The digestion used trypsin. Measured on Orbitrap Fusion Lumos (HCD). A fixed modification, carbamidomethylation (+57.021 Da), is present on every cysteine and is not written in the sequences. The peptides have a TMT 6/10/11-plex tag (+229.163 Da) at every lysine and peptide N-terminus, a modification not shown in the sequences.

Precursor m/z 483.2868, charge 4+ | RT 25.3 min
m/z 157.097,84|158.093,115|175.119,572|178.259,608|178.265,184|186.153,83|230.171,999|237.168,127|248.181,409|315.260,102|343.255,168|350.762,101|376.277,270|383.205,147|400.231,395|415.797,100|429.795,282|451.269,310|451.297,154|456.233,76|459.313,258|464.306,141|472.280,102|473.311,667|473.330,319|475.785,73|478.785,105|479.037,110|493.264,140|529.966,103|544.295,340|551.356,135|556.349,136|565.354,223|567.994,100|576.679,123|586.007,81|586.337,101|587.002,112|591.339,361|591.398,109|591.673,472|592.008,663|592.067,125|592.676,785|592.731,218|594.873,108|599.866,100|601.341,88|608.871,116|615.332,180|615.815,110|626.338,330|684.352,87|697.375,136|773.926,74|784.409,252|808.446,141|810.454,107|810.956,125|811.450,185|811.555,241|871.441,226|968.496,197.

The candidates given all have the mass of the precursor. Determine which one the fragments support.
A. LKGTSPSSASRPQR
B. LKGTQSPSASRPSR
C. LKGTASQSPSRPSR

Choose A, LKGTSPSSASRPQR. Matched b and y ions stand at 12 for A, 7 for B and 7 for C.

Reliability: 99%
Interpreted peaks: 230.171 (tag ion), 473.311 (b(5)^2), 175.119 (y(1)), 400.231 (y(3)), 626.338 (y(5)-NH3), 429.795 (b(4)^2), 784.409 (y(7)-NH3), 871.441 (y(8)-NH3), 565.354 (b(7)^2), 968.496 (y(9)-NH3), 343.255 (b(1)), 383.205 (y(3)-NH3), 464.306 (b(5)-H2O^2), 493.264 (y(9)^2), 697.375 (y(6)-NH3), 556.349 (b(7)-H2O^2), 608.871 (b(8)^2), 158.093 (y(1)-NH3), 615.815 (y(12)^2), 479.037 (precursor-H2O^4 iso1), 478.785 (precursor-H2O^4), 529.966 (y(13)^3), 315.260 (a(1)), 586.337 (b(13)^3 iso1), 350.762 (b(2)^2), 599.866 (b(8)-H2O^2), 586.007 (b(13)^3)